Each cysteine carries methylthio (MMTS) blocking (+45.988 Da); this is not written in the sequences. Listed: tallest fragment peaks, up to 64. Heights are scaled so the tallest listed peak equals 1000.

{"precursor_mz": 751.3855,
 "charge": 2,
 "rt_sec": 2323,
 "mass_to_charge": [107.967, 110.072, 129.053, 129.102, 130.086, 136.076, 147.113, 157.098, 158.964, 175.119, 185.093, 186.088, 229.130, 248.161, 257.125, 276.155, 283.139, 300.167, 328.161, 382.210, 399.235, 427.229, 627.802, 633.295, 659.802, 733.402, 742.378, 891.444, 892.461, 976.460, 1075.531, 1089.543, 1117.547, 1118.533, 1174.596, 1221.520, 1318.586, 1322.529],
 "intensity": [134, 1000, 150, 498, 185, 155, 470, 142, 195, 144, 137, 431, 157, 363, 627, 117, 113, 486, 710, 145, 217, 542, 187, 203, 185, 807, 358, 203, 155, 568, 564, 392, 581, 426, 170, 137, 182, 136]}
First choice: AGGAAVVITEPEHTK plus a sodium ion in place of a proton (+21.982 Da), site not determined
Estimated confidence: 90%
Protein match: Protein RCC2 (RCC2, Q9P258); Organism: Homo sapiens; Precursor neutral mass: 1500.756 Da
Peak identities: immonium H 110.072; b(5) 328.161; b(4) 257.125; b(12) 1117.547; y(8) 976.460; y(9) 1075.531; b(6) 427.229; y(1)-H2O 129.102; a(5) 300.167; y(1) 147.113; b(3) 186.088; y(2) 248.161; precursor-H2O++ 742.378; a(6) 399.235; y(5) 633.295; b(13)++ 627.802; y(1)-NH3 130.086; y(10) 1174.596; a(4) 229.130

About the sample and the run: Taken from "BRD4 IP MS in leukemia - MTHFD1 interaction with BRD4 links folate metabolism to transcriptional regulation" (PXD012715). The sample under study is from Homo sapiens. Conditions of this sample: material: nuclear extract of leukemia cells; extract: BRD4 immunopurification, on-bead digest. Cleavage enzyme: trypsin. The fragmentation method was HCD, and the measurements were made on Q Exactive.